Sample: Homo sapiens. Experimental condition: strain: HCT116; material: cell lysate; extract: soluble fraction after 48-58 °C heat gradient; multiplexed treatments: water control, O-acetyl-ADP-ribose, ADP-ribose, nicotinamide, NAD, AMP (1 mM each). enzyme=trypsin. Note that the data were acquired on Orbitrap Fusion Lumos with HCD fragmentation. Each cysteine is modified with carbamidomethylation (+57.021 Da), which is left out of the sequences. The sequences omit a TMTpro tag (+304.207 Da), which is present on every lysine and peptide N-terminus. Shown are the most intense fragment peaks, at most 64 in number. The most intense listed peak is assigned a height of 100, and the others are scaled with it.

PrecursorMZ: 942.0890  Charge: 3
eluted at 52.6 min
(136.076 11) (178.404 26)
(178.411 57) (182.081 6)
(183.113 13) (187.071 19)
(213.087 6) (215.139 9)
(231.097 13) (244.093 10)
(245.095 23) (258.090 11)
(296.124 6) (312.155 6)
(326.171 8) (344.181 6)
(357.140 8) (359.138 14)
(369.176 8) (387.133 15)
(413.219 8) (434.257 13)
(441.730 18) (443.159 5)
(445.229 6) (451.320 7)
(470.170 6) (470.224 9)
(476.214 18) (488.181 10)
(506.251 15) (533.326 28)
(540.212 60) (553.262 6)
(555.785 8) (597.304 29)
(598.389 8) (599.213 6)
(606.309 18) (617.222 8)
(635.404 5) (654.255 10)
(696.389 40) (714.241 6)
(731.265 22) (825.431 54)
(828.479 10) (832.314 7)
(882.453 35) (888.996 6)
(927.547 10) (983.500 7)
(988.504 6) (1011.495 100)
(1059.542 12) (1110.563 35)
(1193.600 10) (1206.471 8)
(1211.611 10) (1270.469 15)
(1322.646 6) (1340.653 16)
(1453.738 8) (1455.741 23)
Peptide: EVYEGEVTELTPCETENPM[+15.9949]GGY
Confidence: 99%
Monoisotopic mass: 2823.2427 Da
Precursor mass error: +0.9 ppm
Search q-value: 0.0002
Source protein: RuvB-like 1 (RUVBL1, Q9Y265)
Protein positions: 129-150
Organism: Homo sapiens
Observed mass: 2823.245 Da
Cleavage: one end was not made by the enzyme
Order taken from the database: P12-E16
What each peak is: 136.076 imm Y, 182.081 y1, 187.071 int EG, 213.087 int TE-H2O, 215.139 int LT, 231.097 int TE, 244.093 int EN, 245.095 int PM[+15.9949], 258.090 int PC, 296.124 y3, 326.171 int TEL-H2O, 344.181 int TEL, 359.138 int TPC, 387.133 int PCE, 434.257 b1, 443.159 y4, 445.229 int TELT, 476.214 y5-CH4SO, 488.181 int TPCE, 533.326 b2, 540.212 y5, 617.222 int PCETE, 654.255 y6, 696.389 b3, 731.265 int PCETEN, 825.431 b4, 882.453 b5, 983.500 a6, 1011.495 b6, 1110.563 b7, 1193.600 b8-H2O, 1206.471 y11-CH4SO, 1211.611 b8, 1270.469 y11, 1322.646 b9-H2O, 1340.653 b9, 1453.738 b10